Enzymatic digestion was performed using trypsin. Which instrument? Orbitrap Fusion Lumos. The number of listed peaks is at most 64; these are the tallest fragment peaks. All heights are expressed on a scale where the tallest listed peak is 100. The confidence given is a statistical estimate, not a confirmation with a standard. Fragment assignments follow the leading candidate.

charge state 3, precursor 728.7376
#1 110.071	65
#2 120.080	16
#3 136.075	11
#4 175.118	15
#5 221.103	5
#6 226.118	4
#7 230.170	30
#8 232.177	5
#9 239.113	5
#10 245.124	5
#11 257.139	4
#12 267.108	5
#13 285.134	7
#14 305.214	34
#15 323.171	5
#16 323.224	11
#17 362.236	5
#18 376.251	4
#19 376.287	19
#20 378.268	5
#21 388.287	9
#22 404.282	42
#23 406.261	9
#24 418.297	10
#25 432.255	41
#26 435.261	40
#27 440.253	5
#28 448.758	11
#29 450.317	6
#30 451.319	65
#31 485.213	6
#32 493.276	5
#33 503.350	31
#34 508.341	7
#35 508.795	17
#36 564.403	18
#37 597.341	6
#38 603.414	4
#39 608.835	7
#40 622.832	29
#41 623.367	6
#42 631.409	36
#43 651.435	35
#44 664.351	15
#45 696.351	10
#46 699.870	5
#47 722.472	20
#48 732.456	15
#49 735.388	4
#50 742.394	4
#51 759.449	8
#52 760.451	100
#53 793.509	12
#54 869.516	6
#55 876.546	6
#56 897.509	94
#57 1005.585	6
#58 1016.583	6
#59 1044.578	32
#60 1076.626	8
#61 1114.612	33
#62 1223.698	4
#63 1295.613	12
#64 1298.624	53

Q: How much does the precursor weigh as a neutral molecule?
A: Computed: 2183.191 Da. Method: (m/z − 1.00728) × 3.

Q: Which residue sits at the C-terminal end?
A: K, lysine.

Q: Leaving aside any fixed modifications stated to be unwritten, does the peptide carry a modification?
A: Yes. What should be reported: a TMTpro tag on the N-terminus, oxidation on M9 and a TMTpro tag on K14.

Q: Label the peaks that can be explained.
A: 760.451 [b4] | 897.509 [b5] | 451.319 [y1] | 110.071 [imm(H)] | 404.282 [b1] | 631.409 [b3] | 651.435 [y3] | 305.214 [cleaved tag] | 1044.578 [b6] | 503.350 [b2] | 622.832 [b8^2] | 722.472 [y4] | 376.287 [a1] | 564.403 [y2] | 120.080 [imm(F)] | 732.456 [a4] | 793.509 [y5] | 696.351 [b9^2] | 1076.626 [y8-CH4SO] | 285.134 [int HF] | 876.546 [y6-CH4SO] | 869.516 [a5] | 1016.583 [a6] | 485.213 [int EHFA] | 1005.585 [y7-CH4SO] | 440.253 [b5-H2O^2] | 267.108 [int EH] | 239.113 [int EH-CO] | 257.139 [int HF-CO] | 603.414 [a3] | 1223.698 [y9-CH4SO]

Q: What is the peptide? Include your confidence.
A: [+304.2071]-VVQEHFAEM[+15.9949]AASLK[+304.2071]
Assignment confidence: 0.99
Runners-up: none in contention

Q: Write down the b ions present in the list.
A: b1, b2, b3, b4, b5, b6, b8 and b9.